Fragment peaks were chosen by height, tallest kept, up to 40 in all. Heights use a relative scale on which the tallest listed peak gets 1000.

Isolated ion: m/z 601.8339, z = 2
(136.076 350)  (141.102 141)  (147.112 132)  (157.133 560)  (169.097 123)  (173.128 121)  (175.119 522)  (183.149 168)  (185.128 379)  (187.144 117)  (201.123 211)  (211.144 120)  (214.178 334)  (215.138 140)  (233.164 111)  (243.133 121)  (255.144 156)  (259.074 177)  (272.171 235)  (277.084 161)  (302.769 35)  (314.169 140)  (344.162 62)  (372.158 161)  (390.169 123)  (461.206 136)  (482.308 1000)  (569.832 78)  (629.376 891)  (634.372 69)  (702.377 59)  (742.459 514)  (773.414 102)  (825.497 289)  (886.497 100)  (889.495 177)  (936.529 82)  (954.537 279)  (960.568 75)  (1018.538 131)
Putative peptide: ALEM[Oxidation]IFPLPR, 0.99
Modifications: oxidation on M4; Calculated mass: 1201.6529 Da; Precursor mass error: +0.3 ppm; Measured neutral mass: 1201.653 Da; Order not fixed by the main ion series: A1-L2, P7-L8
Ions assigned: 482.308 y4 | 629.376 y5 | 157.133 a2 | 175.119 y1 | 742.459 y6 | 185.128 b2 | 825.497 y7-CH4SO | 954.537 y8-CH4SO | 272.171 y2 | 889.495 y7 | 259.074 internal EM[Oxidation]-H2O | 183.149 internal PL-CO | 372.158 internal LEM[Oxidation]-H2O | 277.084 internal EM[Oxidation] | 255.144 y2-NH3 | 314.169 b3 | 215.138 internal LE-CO | 461.206 b4 | 1018.538 y8 | 390.169 internal LEM[Oxidation] | 243.133 internal LE | 211.144 internal PL | 569.832 parent-CH4SO^2+

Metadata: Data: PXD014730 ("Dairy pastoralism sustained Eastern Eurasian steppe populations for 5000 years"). Dental calculus demineralized, proteins extracted with a modified SP3 protocol, digested and analysed by LC-MS/MS on a Thermo Q Exactive. Sample details: organism: Homo sapiens (ancient); material: dental calculus; extract: demineralized, SP3 protein extraction. Protease: trypsin. Analysis was carried out on Q Exactive.